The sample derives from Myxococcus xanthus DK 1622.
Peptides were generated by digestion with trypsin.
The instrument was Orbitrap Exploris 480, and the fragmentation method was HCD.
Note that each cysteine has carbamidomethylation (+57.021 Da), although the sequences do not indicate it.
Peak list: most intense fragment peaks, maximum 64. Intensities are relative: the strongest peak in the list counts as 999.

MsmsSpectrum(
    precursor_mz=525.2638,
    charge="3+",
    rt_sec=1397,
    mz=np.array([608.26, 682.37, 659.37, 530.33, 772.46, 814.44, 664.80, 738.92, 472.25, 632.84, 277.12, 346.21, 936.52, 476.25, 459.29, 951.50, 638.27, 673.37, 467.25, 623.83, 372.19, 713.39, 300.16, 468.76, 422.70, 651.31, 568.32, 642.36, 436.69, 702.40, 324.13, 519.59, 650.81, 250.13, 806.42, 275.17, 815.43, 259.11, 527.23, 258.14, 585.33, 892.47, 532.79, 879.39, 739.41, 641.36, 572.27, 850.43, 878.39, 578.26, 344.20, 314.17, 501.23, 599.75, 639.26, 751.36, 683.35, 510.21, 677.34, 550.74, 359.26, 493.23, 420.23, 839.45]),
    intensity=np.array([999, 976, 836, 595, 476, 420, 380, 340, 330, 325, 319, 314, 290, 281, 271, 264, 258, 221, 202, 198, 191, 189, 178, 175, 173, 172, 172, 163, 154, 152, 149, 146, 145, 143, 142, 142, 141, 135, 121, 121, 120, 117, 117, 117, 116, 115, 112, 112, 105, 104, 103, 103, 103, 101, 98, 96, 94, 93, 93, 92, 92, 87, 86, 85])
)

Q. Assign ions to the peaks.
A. 359.26 y3 +LVK | 702.40 y6 +LDD | 839.45 y7 +H | 420.23 y7 2+ | 936.52 y8 +P | 468.76 y8 2+ | 532.79 y9 2+ +Q | 683.35 y11 2+ +DW | 324.13 b3 +HAD | 510.21 b4 +W | 638.27 b5 +Q | 436.69 b7 2+ +PH | 493.23 b8 2+ +L | 550.74 b9 2+ +D | 608.26 b10 2+ +D | 664.80 b11 2+ +L | 599.75 b10-NH3 2+ | 519.59 precursor-NH3 3+ | 578.26 internal PHLDD

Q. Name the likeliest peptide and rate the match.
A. HADWQPHLDDLVK (secure)
Likely interfering peptide: EFIEALAQK [z=2] - 275.17 y2 | 277.12 b2 | 346.21 y3 | 459.29 y4 | 530.33 y5 | 659.37 y6 | 772.46 y7